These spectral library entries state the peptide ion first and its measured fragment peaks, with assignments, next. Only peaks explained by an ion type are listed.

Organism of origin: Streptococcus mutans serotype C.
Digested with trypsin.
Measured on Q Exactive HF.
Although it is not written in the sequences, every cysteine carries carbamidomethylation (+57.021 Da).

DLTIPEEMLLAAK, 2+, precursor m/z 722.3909
312.154  1000 (b3-H2O)
1001.529  932 (y9)
201.123  549 (a2)
229.117  405 (b2)
330.165  390 (b3)
356.145  170 (PEE internal)
129.102  165 (y1-H2O)
501.272  156 (y9(2+))
600.271  156 (PEEML internal)
487.184  153 (PEEM internal)
713.348  151 (PEEMLL internal)
187.144  149 (LT-CO internal)
402.269  132 (y4)
227.101  92 (PE internal)
775.434  87 (y7)
199.107  50 (PE-CO internal)
425.238  49 (b4-H2O)
515.355  48 (y5)
147.113  45 (y1)
130.086  37 (y1-NH3)
215.140  34 (LT internal)
197.128  34 (LT-H2O internal)
646.392  29 (y6)
Probability correct: 0.99

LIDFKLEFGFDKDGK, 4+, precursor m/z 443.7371
129.103  1000 (y1-H2O)
199.180  358 (a2)
204.134  348 (y2)
766.370  184 (y7)
913.436  106 (y8)
130.086  95 (y1-NH3)
562.278  74 (y5)
633.318  71 (y11-H2O(2+))
504.281  66 (IDFK internal)
147.112  62 (y1)
709.338  62 (y6)
642.329  58 (y11(2+))
518.293  56 (FKLE internal)
319.160  55 (y3)
Probability correct: 0.99

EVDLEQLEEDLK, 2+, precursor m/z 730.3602
201.123  1000 (a2)
129.102  363 (y1-H2O)
326.134  348 (b3-H2O)
1003.489  293 (y8)
633.313  265 (y5)
1231.594  251 (y10)
857.417  247 (y7-NH3)
746.391  242 (y6)
260.196  228 (y2)
211.107  223 (b2-H2O)
229.118  206 (b2)
874.452  204 (y7)
504.267  198 (y4)
147.112  197 (y1)
344.147  167 (b3)
243.134  145 (LE internal)
375.224  140 (y3)
102.055  137 (a1)
358.160  117 (DLE internal)
985.474  115 (y8-H2O)
1116.578  115 (y9)
487.205  103 (LEED internal)
215.139  65 (LE-CO internal)
439.219  62 (b4-H2O)
371.190  54 (LEQ internal)
258.109  53 (EQ internal)
240.098  51 (EQ-H2O internal)
130.086  48 (y1-NH3)
101.071  46 (immonium Q)
353.181  45 (LEQ-H2O internal)
Probability correct: 0.99